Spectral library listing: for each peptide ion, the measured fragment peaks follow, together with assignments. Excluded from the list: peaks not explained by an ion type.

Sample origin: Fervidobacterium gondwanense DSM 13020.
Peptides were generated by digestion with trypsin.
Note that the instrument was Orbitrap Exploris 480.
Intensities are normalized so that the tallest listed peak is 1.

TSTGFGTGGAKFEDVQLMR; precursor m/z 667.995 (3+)
MZ 120.081 INT 0.602 [imm. F]
MZ 161.092 INT 1.000 [a2+]
MZ 189.087 INT 0.540 [b2+]
MZ 646.360 INT 0.344 [y5+]
MZ 675.841 INT 0.359 [y12++]
MZ 754.880 INT 0.757 [y14++]
MZ 761.398 INT 0.278 [y6+]
MZ 828.417 INT 0.369 [y15++]
MZ 856.921 INT 0.545 [y16++]
MZ 857.428 INT 0.662 [y16++ isotope]
MZ 890.445 INT 0.466 [y7+]
MZ 907.441 INT 0.642 [y17++]
MZ 1037.493 INT 0.578 [y8+]
How sure: 99%